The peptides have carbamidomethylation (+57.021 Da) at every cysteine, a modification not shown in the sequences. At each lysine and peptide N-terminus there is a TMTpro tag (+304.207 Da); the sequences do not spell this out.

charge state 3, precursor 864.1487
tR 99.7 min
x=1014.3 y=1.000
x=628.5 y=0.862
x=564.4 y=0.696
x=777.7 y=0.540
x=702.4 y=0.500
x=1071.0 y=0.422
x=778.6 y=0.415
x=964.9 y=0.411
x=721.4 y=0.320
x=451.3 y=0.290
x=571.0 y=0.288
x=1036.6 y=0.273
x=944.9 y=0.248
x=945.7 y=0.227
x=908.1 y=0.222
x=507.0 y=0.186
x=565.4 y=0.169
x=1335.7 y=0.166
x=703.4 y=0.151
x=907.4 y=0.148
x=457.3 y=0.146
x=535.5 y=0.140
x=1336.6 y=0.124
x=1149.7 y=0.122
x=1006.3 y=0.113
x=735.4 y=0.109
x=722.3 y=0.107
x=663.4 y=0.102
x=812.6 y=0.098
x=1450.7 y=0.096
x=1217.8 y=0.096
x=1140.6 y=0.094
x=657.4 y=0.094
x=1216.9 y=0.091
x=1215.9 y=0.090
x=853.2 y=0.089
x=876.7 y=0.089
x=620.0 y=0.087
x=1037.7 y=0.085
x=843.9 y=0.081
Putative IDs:
1. IFHPNVGAN(+0.98)GEICVNVLK (secure, 98%)
Mods: deamidation on N9
Calculated monoisotopic mass: 2589.4234 Da
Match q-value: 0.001
From protein: Ubiquitin-conjugating enzyme E2 S (UBE2S, Q16763)
Location: 83-100
Taxon: Homo sapiens
Precursor neutral mass: 2589.424 Da
Residues the ladder does not order: I1-H3, P4-N5, G10-E11
Matched peaks:
| m/z | ion |
|---|---|
| 451.3 | y1 |
| 564.4 | y2 |
| 663.4 | y3 |
| 777.7 | y4 |
| 876.7 | y5 |
| 1036.6 | y6 |
| 1149.7 | y7 |
| 1335.7 | y9 |
| 1450.7 | y10 |
| 944.9 | y15++ |
| 702.4 | b3 |
| 457.3 | b5++ |
| 507.0 | b6++ |
| 535.5 | b7++ |
| 1140.6 | b8 |
| 571.0 | b8++ |
| 628.5 | b9++ |
| 721.4 | b11++ |
| 907.4 | b14++ |
| 964.9 | b15++ |
| 1014.3 | b16++ |
| 1071.0 | b17++ |
| 703.4 | b3 isotope |
| 1037.7 | y6 isotope |
| 1336.6 | y9 isotope |

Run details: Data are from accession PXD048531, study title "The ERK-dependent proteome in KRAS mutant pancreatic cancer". The sample originates from Homo sapiens. Sample conditions: material: cultured cells; health: pancreatic ductal adenocarcinoma (KRAS mutant); extract: total peptides (global proteome); multiplexed conditions: SCH772984 1 uM vs vehicle (DMSO), 1 h and 24 h; fraction: 15. The digestion used trypsin. The instrument was Orbitrap Fusion Lumos, and the fragmentation method was CID. Fragment masses are of low resolution, good to about 0.5 m/z.